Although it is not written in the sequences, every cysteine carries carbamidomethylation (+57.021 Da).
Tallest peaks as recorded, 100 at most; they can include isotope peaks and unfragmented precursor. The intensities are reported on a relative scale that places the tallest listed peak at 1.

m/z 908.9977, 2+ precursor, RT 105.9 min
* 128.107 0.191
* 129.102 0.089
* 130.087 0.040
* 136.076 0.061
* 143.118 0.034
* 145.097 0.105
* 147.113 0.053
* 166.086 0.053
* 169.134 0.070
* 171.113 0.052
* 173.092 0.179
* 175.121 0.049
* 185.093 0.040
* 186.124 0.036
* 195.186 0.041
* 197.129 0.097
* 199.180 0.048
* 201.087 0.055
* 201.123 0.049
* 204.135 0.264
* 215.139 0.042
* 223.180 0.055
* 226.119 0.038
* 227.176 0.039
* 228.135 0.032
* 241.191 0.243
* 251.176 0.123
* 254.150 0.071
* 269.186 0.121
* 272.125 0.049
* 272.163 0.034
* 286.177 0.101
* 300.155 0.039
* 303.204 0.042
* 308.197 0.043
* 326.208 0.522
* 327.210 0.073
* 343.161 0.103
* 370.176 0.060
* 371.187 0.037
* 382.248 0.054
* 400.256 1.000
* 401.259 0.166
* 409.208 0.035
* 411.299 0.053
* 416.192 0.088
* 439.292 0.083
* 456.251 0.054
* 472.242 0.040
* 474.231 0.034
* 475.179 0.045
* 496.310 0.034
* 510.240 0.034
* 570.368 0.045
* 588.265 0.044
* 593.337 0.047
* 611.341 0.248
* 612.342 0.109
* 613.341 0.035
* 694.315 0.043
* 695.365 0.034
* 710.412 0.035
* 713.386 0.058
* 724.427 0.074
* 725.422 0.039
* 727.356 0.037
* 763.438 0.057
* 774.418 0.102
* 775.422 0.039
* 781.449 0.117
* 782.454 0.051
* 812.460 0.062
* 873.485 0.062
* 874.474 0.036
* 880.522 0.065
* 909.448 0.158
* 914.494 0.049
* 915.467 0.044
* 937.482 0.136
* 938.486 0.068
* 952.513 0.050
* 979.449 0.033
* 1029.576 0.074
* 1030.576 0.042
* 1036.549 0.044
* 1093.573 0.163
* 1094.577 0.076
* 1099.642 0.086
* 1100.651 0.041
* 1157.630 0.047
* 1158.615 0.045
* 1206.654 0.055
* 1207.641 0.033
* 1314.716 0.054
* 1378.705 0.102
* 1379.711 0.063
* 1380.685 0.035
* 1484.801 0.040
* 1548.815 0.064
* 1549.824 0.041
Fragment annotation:
400.26 → y4
326.21 → b3
204.14 → y2
611.34 → b6
241.19 → a2
128.11 → a1
401.26 → y4 M+1
1093.57 → y11
937.48 → y9
251.18 → b2-18
269.19 → b2
781.45 → b8
612.34 → b6 M+1
343.16 → internal-GLGD
774.42 → y8
1378.71 → y14
286.18 → y3-17
197.13 → internal-PV
129.10 → y1-18
439.29 → b4
1094.58 → y11 M+1
1029.58 → y11-64
724.43 → b7
327.21 → b3 M+1
254.15 → internal-PVG
169.13 → internal-PV-28
938.49 → y9 M+1
880.52 → b9
1548.82 → y16
1379.71 → y14 M+1
873.49 → y9-64
136.08 → Y immonium
763.44 → b8-18
1206.65 → y12
382.25 → y4-18
147.11 → y1
411.30 → a4
171.11 → internal-LG
782.45 → b8 M+1
1036.55 → y10
308.20 → b3-18
303.20 → y3
1030.58 → y11-64 M+1
1549.82 → y16 M+1
130.09 → y1-17
775.42 → y8 M+1
186.12 → y2-18
613.34 → b6 M+2
496.31 → b5
143.12 → internal-LG-28
228.14 → internal-GLG
Suggested sequence: (ac)-ILGLGDLGVYGM(ox)GIPVGK [85%]
PTMs: acetylation on the N-terminus and oxidation on M12 | Formula: C83H137N19O24S | Theoretical neutral mass: 1815.9805 Da | Share of listed intensity explained: 69% | Bonds covered: 13 of 17 | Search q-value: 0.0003 | Protein: NAD-dependent malic enzyme, mitochondrial (Me2, Q99KE1) | Position in protein: 166-183 | Measured neutral mass: 1815.981 Da

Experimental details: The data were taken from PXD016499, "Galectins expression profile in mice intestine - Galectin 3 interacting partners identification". Source organism: Mus musculus. Experimental condition: strain: C57BL/6; material: jejunum enterocytes. The digestion used trypsin. Fragment ions were generated by HCD.